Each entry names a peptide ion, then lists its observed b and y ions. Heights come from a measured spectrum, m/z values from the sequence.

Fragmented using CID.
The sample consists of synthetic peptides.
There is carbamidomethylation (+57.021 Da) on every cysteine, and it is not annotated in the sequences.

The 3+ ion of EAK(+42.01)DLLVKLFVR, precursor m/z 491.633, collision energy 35
- (486.219 100) b(4)
- (551.853 39) y(9)²⁺
- (437.797 8) y(7)²⁺
- (331.721 7) y(5)²⁺
- (381.255 4) y(6)²⁺
- (494.339 4) y(8)²⁺
- (636.906 4) y(10)²⁺
- (421.256 3) y(3)
- (534.340 3) y(4)
- (274.187 1) y(2)

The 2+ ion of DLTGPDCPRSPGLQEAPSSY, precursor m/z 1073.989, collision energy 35
- (1694.780 100) b(16)
- (909.410 67) y(17)²⁺
- (453.198 49) y(4)
- (959.934 44) y(18)²⁺
- (1048.495 33) y(10)
- (1099.484 33) b(10)
- (1388.680 31) y(13)
- (880.899 23) y(16)²⁺
- (1623.743 23) b(15)
- (1366.642 21) b(13)
- (847.894 19) b(16)²⁺
- (983.452 16) b(19)²⁺
- (1494.701 16) b(14)
- (524.235 14) y(5)
- (1548.711 12) y(14)
- (939.936 11) b(18)²⁺
- (1012.452 11) b(9)
- (781.336 8) y(7)
- (1135.527 8) y(11)
- (759.298 7) b(7)
- (896.420 6) b(17)²⁺
- (1016.476 6) y(19)²⁺
- (774.859 5) y(14)²⁺
- (599.267 4) b(6)
- (653.278 3) y(6)
- (683.825 3) b(13)²⁺
- (812.375 3) b(15)²⁺
- (1253.558 3) b(12)
- (894.420 2) y(8)
- (1291.628 2) y(12)
- (1760.791 2) y(16)
- (1817.812 2) y(17)
- (951.442 1) y(9)
- (1196.536 1) b(11)

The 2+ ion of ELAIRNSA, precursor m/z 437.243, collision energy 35
- (447.231 100) y(4)
- (631.352 41) y(6)
- (560.315 28) y(5)
- (316.180 22) y(6)²⁺
- (243.134 14) b(2)
- (177.087 7) y(2)
- (291.130 7) y(3)
- (392.719 7) b(7)²⁺
- (314.171 5) b(3)
- (372.722 4) y(7)²⁺
- (427.255 4) b(4)
- (583.356 2) b(5)

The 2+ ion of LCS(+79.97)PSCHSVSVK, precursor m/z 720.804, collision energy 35
- (1000.488 100) y(9)
- (500.748 85) y(9)²⁺
- (656.373 26) y(6)
- (584.247 21) y(10)²⁺
- (274.122 20) b(2)
- (333.213 18) y(3)
- (664.262 18) y(11)²⁺
- (441.120 15) b(3)
- (519.314 15) y(5)
- (1108.395 13) b(9)
- (1167.486 11) y(10)
- (432.282 9) y(4)
- (1294.496 9) b(11)
- (816.403 8) y(7)
- (922.295 8) b(7)
- (452.221 7) y(8)²⁺
- (246.181 4) y(2)
- (408.705 4) y(7)²⁺
- (598.217 4) b(10)²⁺
- (625.205 4) b(5)
- (538.173 3) b(4)
- (554.701 3) b(9)²⁺
- (647.751 3) b(11)²⁺
- (903.435 3) y(8)
- (1009.327 2) b(8)
- (1195.427 2) b(10)
- (461.651 1) b(7)²⁺
- (505.167 1) b(8)²⁺
- (785.236 1) b(6)

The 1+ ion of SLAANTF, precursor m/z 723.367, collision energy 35
- (558.288 100) b(6)
- (523.251 57) y(5)
- (457.241 38) b(5)
- (381.177 14) y(3)
- (452.214 11) y(4)
- (272.160 7) b(3)
- (343.198 7) b(4)
- (267.134 2) y(2)

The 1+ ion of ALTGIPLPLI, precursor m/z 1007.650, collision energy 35
- (553.334 100) b(6)
- (552.376 68) y(5)
- (342.239 30) y(3)
- (666.419 26) b(7)
- (343.198 18) b(4)
- (456.282 8) b(5)
- (876.555 5) b(9)
- (722.481 2) y(7)
- (763.471 2) b(8)
- (823.529 2) y(8)
- (455.323 1) y(4)
- (665.460 1) y(6)